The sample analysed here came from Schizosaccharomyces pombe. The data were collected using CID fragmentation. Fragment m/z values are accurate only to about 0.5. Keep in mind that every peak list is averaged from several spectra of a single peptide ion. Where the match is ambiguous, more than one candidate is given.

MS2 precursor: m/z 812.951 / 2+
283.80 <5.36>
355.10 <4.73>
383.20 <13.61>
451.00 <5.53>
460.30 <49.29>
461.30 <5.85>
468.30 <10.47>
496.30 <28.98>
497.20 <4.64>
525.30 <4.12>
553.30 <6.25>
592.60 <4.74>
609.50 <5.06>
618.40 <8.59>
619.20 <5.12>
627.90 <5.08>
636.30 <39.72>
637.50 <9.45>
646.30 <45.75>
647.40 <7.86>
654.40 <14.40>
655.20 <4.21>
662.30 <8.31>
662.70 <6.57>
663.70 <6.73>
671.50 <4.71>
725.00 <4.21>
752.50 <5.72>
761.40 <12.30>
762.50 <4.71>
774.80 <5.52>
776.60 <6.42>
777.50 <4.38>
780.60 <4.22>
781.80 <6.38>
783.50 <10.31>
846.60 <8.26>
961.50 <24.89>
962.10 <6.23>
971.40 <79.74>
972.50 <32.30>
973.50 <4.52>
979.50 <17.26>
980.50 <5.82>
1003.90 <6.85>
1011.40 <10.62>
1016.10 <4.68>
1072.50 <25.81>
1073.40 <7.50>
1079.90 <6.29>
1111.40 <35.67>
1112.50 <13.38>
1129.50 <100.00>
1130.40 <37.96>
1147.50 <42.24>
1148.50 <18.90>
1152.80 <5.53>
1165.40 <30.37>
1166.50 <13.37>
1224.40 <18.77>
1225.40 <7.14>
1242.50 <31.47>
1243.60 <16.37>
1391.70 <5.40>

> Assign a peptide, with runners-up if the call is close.
GLLVLGTPLDWPESK
Assignment confidence: 0.99

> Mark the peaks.
383.20 -> b4, 460.30 -> y4, 461.30 -> y4 M+1, 468.30 -> a5, 496.30 -> b5, 497.20 -> b5 M+1, 525.30 -> a6, 553.30 -> b6, 636.30 -> b7-H2O, 646.30 -> y5, 647.40 -> y5 M+1, 654.40 -> b7, 662.30 -> y12-H2O^2+, 671.50 -> y12^2+, 761.40 -> y6, 762.50 -> y6 M+1, 846.60 -> b9-H2O, 961.50 -> b10-H2O, 971.40 -> y8, 972.50 -> y8 M+1, 979.50 -> b10, 980.50 -> b10 M+1, 1072.50 -> y9, 1073.40 -> y9 M+1, 1129.50 -> y10, 1130.40 -> y10 M+1, 1242.50 -> y11, 1243.60 -> y11 M+1, 1391.70 -> b13